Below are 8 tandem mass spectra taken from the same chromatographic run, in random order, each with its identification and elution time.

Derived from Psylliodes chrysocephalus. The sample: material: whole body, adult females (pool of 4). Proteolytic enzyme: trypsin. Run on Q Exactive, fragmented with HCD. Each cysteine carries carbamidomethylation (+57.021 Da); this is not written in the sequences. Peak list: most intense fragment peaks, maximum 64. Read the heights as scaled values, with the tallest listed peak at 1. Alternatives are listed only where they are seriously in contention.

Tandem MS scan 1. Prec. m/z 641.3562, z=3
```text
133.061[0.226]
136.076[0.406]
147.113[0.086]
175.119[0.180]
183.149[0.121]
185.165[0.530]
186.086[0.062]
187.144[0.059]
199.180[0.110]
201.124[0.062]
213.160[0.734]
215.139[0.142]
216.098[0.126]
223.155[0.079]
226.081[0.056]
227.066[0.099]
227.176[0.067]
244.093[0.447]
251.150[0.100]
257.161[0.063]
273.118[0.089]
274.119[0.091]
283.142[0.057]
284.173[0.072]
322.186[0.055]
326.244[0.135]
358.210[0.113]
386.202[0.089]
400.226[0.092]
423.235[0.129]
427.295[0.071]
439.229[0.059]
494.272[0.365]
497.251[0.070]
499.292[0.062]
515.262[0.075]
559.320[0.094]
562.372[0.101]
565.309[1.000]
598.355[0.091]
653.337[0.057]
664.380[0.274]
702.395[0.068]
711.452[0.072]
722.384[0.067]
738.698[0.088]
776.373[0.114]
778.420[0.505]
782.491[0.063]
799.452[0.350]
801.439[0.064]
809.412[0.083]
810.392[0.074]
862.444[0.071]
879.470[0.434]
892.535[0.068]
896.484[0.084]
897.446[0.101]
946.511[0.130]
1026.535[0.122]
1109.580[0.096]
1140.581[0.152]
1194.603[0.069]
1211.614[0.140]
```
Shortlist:
* VLITGGGIANFTNVAATFR (very high, 99%)
What each peak is:
```text
133.061[0.226] = ?
136.076[0.406] = ?
147.113[0.086] = ?
175.119[0.180] = y1
183.149[0.121] = ?
185.165[0.530] = a2
186.086[0.062] = int. AN
187.144[0.059] = int. IT-CO
199.180[0.110] = int. LI-CO
201.124[0.062] = ?
213.160[0.734] = b2
215.139[0.142] = int. IT
216.098[0.126] = int. TN
223.155[0.079] = ?
226.081[0.056] = ?
227.066[0.099] = ?
227.176[0.067] = int. LI
244.093[0.447] = ?
251.150[0.100] = ?
257.161[0.063] = ?
273.118[0.089] = int. TGGG
274.119[0.091] = ?
283.142[0.057] = ?
284.173[0.072] = ?
322.186[0.055] = y2
326.244[0.135] = b3
358.210[0.113] = ?
386.202[0.089] = int. TNVA
400.226[0.092] = ?
423.235[0.129] = y3
427.295[0.071] = b4
439.229[0.059] = ?
494.272[0.365] = y4
497.251[0.070] = ?
499.292[0.062] = ?
515.262[0.075] = ?
559.320[0.094] = ?
562.372[0.101] = ?
565.309[1.000] = y5
598.355[0.091] = b7
653.337[0.057] = ?
664.380[0.274] = y6
702.395[0.068] = ?
711.452[0.072] = ?
722.384[0.067] = ?
738.698[0.088] = ?
776.373[0.114] = ?
778.420[0.505] = y7
782.491[0.063] = ?
799.452[0.350] = ?
801.439[0.064] = ?
809.412[0.083] = ?
810.392[0.074] = ?
862.444[0.071] = y8-NH3
879.470[0.434] = y8
892.535[0.068] = ?
896.484[0.084] = ?
897.446[0.101] = ?
946.511[0.130] = ?
1026.535[0.122] = y9
1109.580[0.096] = ?
1140.581[0.152] = y10
1194.603[0.069] = ?
1211.614[0.140] = y11
```
Elution time: 72.8 minutes

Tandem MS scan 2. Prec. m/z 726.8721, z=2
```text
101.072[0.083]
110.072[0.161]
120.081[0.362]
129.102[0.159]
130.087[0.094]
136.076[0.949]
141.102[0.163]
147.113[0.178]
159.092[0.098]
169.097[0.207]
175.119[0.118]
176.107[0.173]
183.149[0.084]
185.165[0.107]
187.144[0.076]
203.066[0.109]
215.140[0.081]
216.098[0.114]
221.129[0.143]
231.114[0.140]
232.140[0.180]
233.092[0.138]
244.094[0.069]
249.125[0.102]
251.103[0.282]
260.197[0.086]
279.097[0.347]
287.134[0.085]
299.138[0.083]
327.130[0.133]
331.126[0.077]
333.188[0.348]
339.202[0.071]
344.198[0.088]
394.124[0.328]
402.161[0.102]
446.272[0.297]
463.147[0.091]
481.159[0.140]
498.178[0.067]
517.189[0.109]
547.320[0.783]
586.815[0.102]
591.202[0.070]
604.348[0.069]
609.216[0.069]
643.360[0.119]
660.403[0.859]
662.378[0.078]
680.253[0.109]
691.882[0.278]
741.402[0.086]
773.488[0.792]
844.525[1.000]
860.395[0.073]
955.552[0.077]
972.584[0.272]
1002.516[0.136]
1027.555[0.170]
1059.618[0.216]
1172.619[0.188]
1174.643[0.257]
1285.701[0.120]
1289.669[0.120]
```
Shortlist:
* YDDSQALLTITGR (very high, 99%)
What each peak is:
```text
101.072[0.083] = imm Q
110.072[0.161] = ?
120.081[0.362] = ?
129.102[0.159] = ?
130.087[0.094] = ?
136.076[0.949] = imm Y
141.102[0.163] = ?
147.113[0.178] = ?
159.092[0.098] = ?
169.097[0.207] = ?
175.119[0.118] = y1
176.107[0.173] = ?
183.149[0.084] = ?
185.165[0.107] = ?
187.144[0.076] = int. LT-CO
203.066[0.109] = int. DS
215.140[0.081] = int. LT
216.098[0.114] = int. SQ
221.129[0.143] = ?
231.114[0.140] = ?
232.140[0.180] = y2
233.092[0.138] = ?
244.094[0.069] = ?
249.125[0.102] = ?
251.103[0.282] = a2
260.197[0.086] = ?
279.097[0.347] = b2
287.134[0.085] = int. SQA
299.138[0.083] = ?
327.130[0.133] = ?
331.126[0.077] = int. DSQ
333.188[0.348] = y3
339.202[0.071] = ?
344.198[0.088] = ?
394.124[0.328] = b3
402.161[0.102] = int. DSQA
446.272[0.297] = y4
463.147[0.091] = b4-H2O
481.159[0.140] = b4
498.178[0.067] = ?
517.189[0.109] = ?
547.320[0.783] = y5
586.815[0.102] = ?
591.202[0.070] = b5-H2O
604.348[0.069] = ?
609.216[0.069] = b5
643.360[0.119] = ?
660.403[0.859] = y6
662.378[0.078] = ?
680.253[0.109] = b6
691.882[0.278] = ?
741.402[0.086] = ?
773.488[0.792] = y7
844.525[1.000] = y8
860.395[0.073] = ?
955.552[0.077] = y9-NH3
972.584[0.272] = y9
1002.516[0.136] = ?
1027.555[0.170] = ?
1059.618[0.216] = y10
1172.619[0.188] = ?
1174.643[0.257] = y11
1285.701[0.120] = ?
1289.669[0.120] = y12
```
Apparently also in the isolation window: APLGLNFHASWLK, 2+, precursor 727.40. Ions: y1 147.113, b2 169.097, y2 260.197, b4 339.202, y5 604.348, y6 741.402, y8 1002.516, y10 1172.619, y11 1285.701
Elution time: 52.0 minutes

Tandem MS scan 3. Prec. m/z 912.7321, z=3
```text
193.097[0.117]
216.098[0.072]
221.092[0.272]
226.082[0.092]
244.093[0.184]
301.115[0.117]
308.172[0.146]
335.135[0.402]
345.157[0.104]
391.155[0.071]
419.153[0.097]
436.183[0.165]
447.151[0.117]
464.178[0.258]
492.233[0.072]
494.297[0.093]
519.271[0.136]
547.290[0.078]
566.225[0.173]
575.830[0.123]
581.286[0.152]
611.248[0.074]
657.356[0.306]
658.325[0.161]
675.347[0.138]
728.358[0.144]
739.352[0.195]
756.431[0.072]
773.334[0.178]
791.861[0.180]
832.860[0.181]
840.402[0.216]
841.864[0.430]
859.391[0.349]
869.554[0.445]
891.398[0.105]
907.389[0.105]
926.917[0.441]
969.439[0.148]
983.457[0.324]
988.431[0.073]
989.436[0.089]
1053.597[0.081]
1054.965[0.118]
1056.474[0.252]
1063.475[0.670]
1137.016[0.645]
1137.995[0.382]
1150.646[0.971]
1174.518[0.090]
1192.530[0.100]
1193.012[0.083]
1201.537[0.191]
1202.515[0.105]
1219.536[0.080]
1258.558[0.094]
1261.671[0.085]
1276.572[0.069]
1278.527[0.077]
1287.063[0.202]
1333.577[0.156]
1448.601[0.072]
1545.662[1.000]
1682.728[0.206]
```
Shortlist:
* YGNEFCIAVHPDNYSETGYWSAR (very high, 99%)
What each peak is:
```text
193.097[0.117] = a2
216.098[0.072] = int. NE-CO
221.092[0.272] = b2
226.082[0.092] = int. NE-H2O
244.093[0.184] = int. NE
301.115[0.117] = int. GNE
308.172[0.146] = int. AVH
335.135[0.402] = b3
345.157[0.104] = int. CIA
391.155[0.071] = ?
419.153[0.097] = ?
436.183[0.165] = a4
447.151[0.117] = b4-NH3
464.178[0.258] = b4
492.233[0.072] = ?
494.297[0.093] = ?
519.271[0.136] = y4
547.290[0.078] = ?
566.225[0.173] = ?
575.830[0.123] = ?
581.286[0.152] = ?
611.248[0.074] = b5
657.356[0.306] = ?
658.325[0.161] = ?
675.347[0.138] = ?
728.358[0.144] = ?
739.352[0.195] = y6
756.431[0.072] = ?
773.334[0.178] = y13 2+
791.861[0.180] = ?
832.860[0.181] = y14-H2O 2+
840.402[0.216] = y7
841.864[0.430] = y14 2+
859.391[0.349] = ?
869.554[0.445] = ?
891.398[0.105] = y15 2+
907.389[0.105] = ?
926.917[0.441] = y16 2+
969.439[0.148] = y8
983.457[0.324] = y17 2+
988.431[0.073] = ?
989.436[0.089] = ?
1053.597[0.081] = ?
1054.965[0.118] = y18-NH3 2+
1056.474[0.252] = y9
1063.475[0.670] = y18 2+
1137.016[0.645] = y19 2+
1137.995[0.382] = ?
1150.646[0.971] = ?
1174.518[0.090] = ?
1192.530[0.100] = y20-H2O 2+
1193.012[0.083] = y20-NH3 2+
1201.537[0.191] = y20 2+
1202.515[0.105] = ?
1219.536[0.080] = y10
1258.558[0.094] = y21 2+
1261.671[0.085] = ?
1276.572[0.069] = ?
1278.527[0.077] = ?
1287.063[0.202] = y22 2+
1333.577[0.156] = y11
1448.601[0.072] = y12
1545.662[1.000] = y13
1682.728[0.206] = y14
```
Elution time: 54.1 minutes

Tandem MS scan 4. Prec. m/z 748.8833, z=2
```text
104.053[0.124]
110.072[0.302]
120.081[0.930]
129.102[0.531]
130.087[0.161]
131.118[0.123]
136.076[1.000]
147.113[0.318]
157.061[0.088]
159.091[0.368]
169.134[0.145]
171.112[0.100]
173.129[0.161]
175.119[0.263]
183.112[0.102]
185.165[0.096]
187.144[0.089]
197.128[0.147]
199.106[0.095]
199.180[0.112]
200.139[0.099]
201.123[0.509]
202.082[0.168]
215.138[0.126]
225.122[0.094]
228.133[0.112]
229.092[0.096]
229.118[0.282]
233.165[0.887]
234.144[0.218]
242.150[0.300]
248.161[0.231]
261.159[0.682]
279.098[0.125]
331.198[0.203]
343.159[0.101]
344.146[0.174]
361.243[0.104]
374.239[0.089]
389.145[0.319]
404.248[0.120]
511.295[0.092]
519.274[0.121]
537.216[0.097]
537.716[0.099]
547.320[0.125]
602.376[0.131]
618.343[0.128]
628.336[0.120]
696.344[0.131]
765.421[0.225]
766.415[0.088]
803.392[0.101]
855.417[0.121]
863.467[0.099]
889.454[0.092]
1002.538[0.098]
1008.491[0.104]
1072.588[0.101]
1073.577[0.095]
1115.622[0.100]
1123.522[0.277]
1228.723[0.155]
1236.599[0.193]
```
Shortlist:
* LFIDNEFVDAVSK (very high, 99%)
What each peak is:
```text
104.053[0.124] = ?
110.072[0.302] = ?
120.081[0.930] = imm F
129.102[0.531] = y1-H2O
130.087[0.161] = y1-NH3
131.118[0.123] = ?
136.076[1.000] = ?
147.113[0.318] = y1
157.061[0.088] = ?
159.091[0.368] = ?
169.134[0.145] = ?
171.112[0.100] = ?
173.129[0.161] = ?
175.119[0.263] = ?
183.112[0.102] = ?
185.165[0.096] = ?
187.144[0.089] = ?
197.128[0.147] = ?
199.106[0.095] = ?
199.180[0.112] = ?
200.139[0.099] = ?
201.123[0.509] = ?
202.082[0.168] = ?
215.138[0.126] = ?
225.122[0.094] = ?
228.133[0.112] = ?
229.092[0.096] = ?
229.118[0.282] = ?
233.165[0.887] = a2
234.144[0.218] = y2
242.150[0.300] = ?
248.161[0.231] = ?
261.159[0.682] = b2
279.098[0.125] = ?
331.198[0.203] = ?
343.159[0.101] = int. IDN
344.146[0.174] = ?
361.243[0.104] = ?
374.239[0.089] = b3
389.145[0.319] = ?
404.248[0.120] = y4
511.295[0.092] = ?
519.274[0.121] = y5
537.216[0.097] = ?
537.716[0.099] = ?
547.320[0.125] = ?
602.376[0.131] = ?
618.343[0.128] = y6
628.336[0.120] = ?
696.344[0.131] = ?
765.421[0.225] = y7
766.415[0.088] = ?
803.392[0.101] = ?
855.417[0.121] = ?
863.467[0.099] = ?
889.454[0.092] = ?
1002.538[0.098] = ?
1008.491[0.104] = y9
1072.588[0.101] = ?
1073.577[0.095] = ?
1115.622[0.100] = ?
1123.522[0.277] = y10
1228.723[0.155] = ?
1236.599[0.193] = y11
```
Elution time: 66.2 minutes

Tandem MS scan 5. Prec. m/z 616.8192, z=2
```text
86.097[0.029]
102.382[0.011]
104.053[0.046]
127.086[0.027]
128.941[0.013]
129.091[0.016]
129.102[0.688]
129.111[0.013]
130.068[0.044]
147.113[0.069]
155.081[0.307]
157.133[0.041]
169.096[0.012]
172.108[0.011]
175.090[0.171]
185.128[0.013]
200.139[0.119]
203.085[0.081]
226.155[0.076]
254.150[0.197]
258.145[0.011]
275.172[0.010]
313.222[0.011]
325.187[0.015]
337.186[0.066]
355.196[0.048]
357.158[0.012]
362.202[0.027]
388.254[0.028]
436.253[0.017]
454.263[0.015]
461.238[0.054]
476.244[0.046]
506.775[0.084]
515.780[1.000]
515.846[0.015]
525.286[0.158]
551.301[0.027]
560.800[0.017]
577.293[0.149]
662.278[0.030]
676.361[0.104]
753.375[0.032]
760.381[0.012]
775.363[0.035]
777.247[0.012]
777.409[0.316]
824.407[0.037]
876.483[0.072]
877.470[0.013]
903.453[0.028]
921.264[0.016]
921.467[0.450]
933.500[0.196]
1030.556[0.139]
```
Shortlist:
* MAPGVTVTNSQK (very high, 99%)
What each peak is:
```text
86.097[0.029] = ?
102.382[0.011] = ?
104.053[0.046] = imm M
127.086[0.027] = int. PG-CO
128.941[0.013] = ?
129.091[0.016] = ?
129.102[0.688] = y1-H2O
129.111[0.013] = ?
130.068[0.044] = ?
147.113[0.069] = y1
155.081[0.307] = int. PG
157.133[0.041] = ?
169.096[0.012] = int. AP
172.108[0.011] = ?
175.090[0.171] = a2
185.128[0.013] = ?
200.139[0.119] = ?
203.085[0.081] = b2
226.155[0.076] = ?
254.150[0.197] = int. PGV
258.145[0.011] = y2-NH3
275.172[0.010] = y2
313.222[0.011] = ?
325.187[0.015] = int. APGV
337.186[0.066] = ?
355.196[0.048] = int. PGVT
357.158[0.012] = b4
362.202[0.027] = y3
388.254[0.028] = ?
436.253[0.017] = ?
454.263[0.015] = int. PGVTV
461.238[0.054] = ?
476.244[0.046] = y4
506.775[0.084] = y10-H2O 2+
515.780[1.000] = y10 2+
515.846[0.015] = ?
525.286[0.158] = ?
551.301[0.027] = y11 2+
560.800[0.017] = ?
577.293[0.149] = y5
662.278[0.030] = ?
676.361[0.104] = y6
753.375[0.032] = ?
760.381[0.012] = y7-NH3
775.363[0.035] = ?
777.247[0.012] = ?
777.409[0.316] = y7
824.407[0.037] = ?
876.483[0.072] = y8
877.470[0.013] = ?
903.453[0.028] = ?
921.264[0.016] = ?
921.467[0.450] = ?
933.500[0.196] = y9
1030.556[0.139] = y10
```
Apparently also in the isolation window: LAKPASYDQIK, 2+, precursor 617.35. Ions: b2 185.128, b3 313.222, y3 388.254, y6 753.375, y8 921.467
Elution time: 18.4 minutes

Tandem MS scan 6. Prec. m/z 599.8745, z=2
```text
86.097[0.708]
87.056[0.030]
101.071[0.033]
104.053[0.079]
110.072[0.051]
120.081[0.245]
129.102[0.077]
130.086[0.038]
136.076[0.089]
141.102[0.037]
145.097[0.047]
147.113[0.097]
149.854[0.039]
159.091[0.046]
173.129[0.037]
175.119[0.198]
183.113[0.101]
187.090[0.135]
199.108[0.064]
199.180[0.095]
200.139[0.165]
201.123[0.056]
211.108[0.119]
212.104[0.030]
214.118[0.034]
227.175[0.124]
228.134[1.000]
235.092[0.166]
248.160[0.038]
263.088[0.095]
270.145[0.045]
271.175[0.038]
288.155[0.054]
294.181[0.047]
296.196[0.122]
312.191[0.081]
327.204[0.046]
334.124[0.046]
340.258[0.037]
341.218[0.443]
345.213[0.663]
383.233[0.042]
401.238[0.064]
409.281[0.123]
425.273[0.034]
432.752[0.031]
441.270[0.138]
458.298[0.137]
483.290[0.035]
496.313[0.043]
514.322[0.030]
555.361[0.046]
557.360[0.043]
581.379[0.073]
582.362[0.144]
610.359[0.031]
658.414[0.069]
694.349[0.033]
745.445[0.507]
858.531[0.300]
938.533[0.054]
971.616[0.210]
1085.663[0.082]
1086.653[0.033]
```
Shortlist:
* INLLSTVLPTK (very high, 99%)
What each peak is:
```text
86.097[0.708] = imm L/I
87.056[0.030] = imm N
101.071[0.033] = ?
104.053[0.079] = ?
110.072[0.051] = ?
120.081[0.245] = ?
129.102[0.077] = y1-H2O
130.086[0.038] = y1-NH3
136.076[0.089] = ?
141.102[0.037] = ?
145.097[0.047] = ?
147.113[0.097] = y1
149.854[0.039] = ?
159.091[0.046] = ?
173.129[0.037] = int. LS-CO
175.119[0.198] = ?
183.113[0.101] = int. LS-H2O
187.090[0.135] = ?
199.108[0.064] = int. PT
199.180[0.095] = int. LL-CO
200.139[0.165] = a2
201.123[0.056] = int. LS
211.108[0.119] = b2-NH3
212.104[0.030] = ?
214.118[0.034] = ?
227.175[0.124] = int. LL
228.134[1.000] = b2
235.092[0.166] = ?
248.160[0.038] = y2
263.088[0.095] = ?
270.145[0.045] = int. STV-H2O
271.175[0.038] = ?
288.155[0.054] = int. STV
294.181[0.047] = int. LPT-H2O
296.196[0.122] = ?
312.191[0.081] = int. LPT
327.204[0.046] = y3-H2O
334.124[0.046] = ?
340.258[0.037] = ?
341.218[0.443] = b3
345.213[0.663] = y3
383.233[0.042] = ?
401.238[0.064] = int. LSTV
409.281[0.123] = ?
425.273[0.034] = ?
432.752[0.031] = ?
441.270[0.138] = y4-NH3
458.298[0.137] = y4
483.290[0.035] = ?
496.313[0.043] = ?
514.322[0.030] = ?
555.361[0.046] = ?
557.360[0.043] = y5
581.379[0.073] = ?
582.362[0.144] = ?
610.359[0.031] = ?
658.414[0.069] = y6
694.349[0.033] = ?
745.445[0.507] = y7
858.531[0.300] = y8
938.533[0.054] = ?
971.616[0.210] = y9
1085.663[0.082] = y10
1086.653[0.033] = ?
```
Elution time: 60.8 minutes

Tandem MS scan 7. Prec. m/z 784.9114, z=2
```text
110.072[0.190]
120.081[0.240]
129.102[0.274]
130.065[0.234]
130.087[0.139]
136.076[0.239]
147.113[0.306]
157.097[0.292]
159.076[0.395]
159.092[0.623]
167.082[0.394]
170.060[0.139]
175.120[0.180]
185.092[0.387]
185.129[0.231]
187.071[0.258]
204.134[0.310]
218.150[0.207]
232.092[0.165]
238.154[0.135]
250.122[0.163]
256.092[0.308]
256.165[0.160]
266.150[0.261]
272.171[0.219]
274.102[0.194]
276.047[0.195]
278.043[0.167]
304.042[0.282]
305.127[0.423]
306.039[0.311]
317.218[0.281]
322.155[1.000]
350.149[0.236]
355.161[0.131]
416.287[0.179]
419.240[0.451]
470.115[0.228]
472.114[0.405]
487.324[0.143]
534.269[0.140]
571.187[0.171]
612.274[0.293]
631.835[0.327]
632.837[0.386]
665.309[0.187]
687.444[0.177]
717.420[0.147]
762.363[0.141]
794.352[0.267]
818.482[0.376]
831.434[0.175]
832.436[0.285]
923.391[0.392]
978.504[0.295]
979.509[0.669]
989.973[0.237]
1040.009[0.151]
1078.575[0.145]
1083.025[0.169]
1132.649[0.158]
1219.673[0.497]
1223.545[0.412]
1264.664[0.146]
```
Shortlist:
* WYSSNIMSLAVLGK (very high, 99%)
What each peak is:
```text
110.072[0.190] = ?
120.081[0.240] = ?
129.102[0.274] = y1-H2O
130.065[0.234] = ?
130.087[0.139] = y1-NH3
136.076[0.239] = imm Y
147.113[0.306] = y1
157.097[0.292] = ?
159.076[0.395] = ?
159.092[0.623] = imm W
167.082[0.394] = ?
170.060[0.139] = ?
175.120[0.180] = ?
185.092[0.387] = ?
185.129[0.231] = ?
187.071[0.258] = ?
204.134[0.310] = y2
218.150[0.207] = ?
232.092[0.165] = ?
238.154[0.135] = ?
250.122[0.163] = ?
256.092[0.308] = ?
256.165[0.160] = ?
266.150[0.261] = ?
272.171[0.219] = ?
274.102[0.194] = ?
276.047[0.195] = ?
278.043[0.167] = ?
304.042[0.282] = ?
305.127[0.423] = ?
306.039[0.311] = ?
317.218[0.281] = y3
322.155[1.000] = a2
350.149[0.236] = b2
355.161[0.131] = ?
416.287[0.179] = y4
419.240[0.451] = ?
470.115[0.228] = ?
472.114[0.405] = ?
487.324[0.143] = y5
534.269[0.140] = ?
571.187[0.171] = ?
612.274[0.293] = ?
631.835[0.327] = ?
632.837[0.386] = ?
665.309[0.187] = ?
687.444[0.177] = y7
717.420[0.147] = ?
762.363[0.141] = ?
794.352[0.267] = ?
818.482[0.376] = y8
831.434[0.175] = ?
832.436[0.285] = ?
923.391[0.392] = ?
978.504[0.295] = ?
979.509[0.669] = ?
989.973[0.237] = ?
1040.009[0.151] = ?
1078.575[0.145] = ?
1083.025[0.169] = ?
1132.649[0.158] = y11
1219.673[0.497] = y12
1223.545[0.412] = ?
1264.664[0.146] = ?
```
Elution time: 69.9 minutes

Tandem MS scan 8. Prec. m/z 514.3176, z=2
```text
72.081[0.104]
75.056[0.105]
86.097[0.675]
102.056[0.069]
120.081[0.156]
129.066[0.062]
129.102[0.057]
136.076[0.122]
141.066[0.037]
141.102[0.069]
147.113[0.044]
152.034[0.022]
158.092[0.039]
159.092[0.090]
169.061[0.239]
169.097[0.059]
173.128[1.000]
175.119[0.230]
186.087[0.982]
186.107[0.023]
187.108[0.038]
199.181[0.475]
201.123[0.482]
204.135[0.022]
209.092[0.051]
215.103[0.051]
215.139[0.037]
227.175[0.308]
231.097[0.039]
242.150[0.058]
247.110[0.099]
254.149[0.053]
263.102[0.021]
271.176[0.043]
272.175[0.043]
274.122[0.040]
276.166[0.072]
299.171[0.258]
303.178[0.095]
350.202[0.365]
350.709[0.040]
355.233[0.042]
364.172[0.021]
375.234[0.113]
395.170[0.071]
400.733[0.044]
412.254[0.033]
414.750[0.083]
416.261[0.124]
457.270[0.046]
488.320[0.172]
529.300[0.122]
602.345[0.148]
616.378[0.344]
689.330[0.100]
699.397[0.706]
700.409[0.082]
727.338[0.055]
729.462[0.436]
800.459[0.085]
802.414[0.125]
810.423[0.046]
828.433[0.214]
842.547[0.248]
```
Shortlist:
* GQILQIVTR (very high, 99%)
What each peak is:
```text
72.081[0.104] = imm V
75.056[0.105] = ?
86.097[0.675] = imm L/I
102.056[0.069] = ?
120.081[0.156] = ?
129.066[0.062] = ?
129.102[0.057] = ?
136.076[0.122] = ?
141.066[0.037] = ?
141.102[0.069] = ?
147.113[0.044] = ?
152.034[0.022] = ?
158.092[0.039] = a2
159.092[0.090] = ?
169.061[0.239] = b2-NH3
169.097[0.059] = ?
173.128[1.000] = ?
175.119[0.230] = y1
186.087[0.982] = b2
186.107[0.023] = ?
187.108[0.038] = ?
199.181[0.475] = ?
201.123[0.482] = ?
204.135[0.022] = ?
209.092[0.051] = ?
215.103[0.051] = ?
215.139[0.037] = ?
227.175[0.308] = ?
231.097[0.039] = ?
242.150[0.058] = ?
247.110[0.099] = ?
254.149[0.053] = ?
263.102[0.021] = ?
271.176[0.043] = a3
272.175[0.043] = ?
274.122[0.040] = ?
276.166[0.072] = y2
299.171[0.258] = b3
303.178[0.095] = ?
350.202[0.365] = ?
350.709[0.040] = ?
355.233[0.042] = int. QIL
364.172[0.021] = ?
375.234[0.113] = y3
395.170[0.071] = ?
400.733[0.044] = ?
412.254[0.033] = b4
414.750[0.083] = ?
416.261[0.124] = ?
457.270[0.046] = ?
488.320[0.172] = y4
529.300[0.122] = ?
602.345[0.148] = ?
616.378[0.344] = y5
689.330[0.100] = ?
699.397[0.706] = ?
700.409[0.082] = ?
727.338[0.055] = ?
729.462[0.436] = y6
800.459[0.085] = ?
802.414[0.125] = ?
810.423[0.046] = ?
828.433[0.214] = ?
842.547[0.248] = y7
```
Apparently also in the isolation window: SIEPWLQR, 2+, precursor 514.78. Ions: b2 201.123, y2 303.178, y3 416.261, y4 602.345, y5 699.397, y6 828.433
Elution time: 36.7 minutes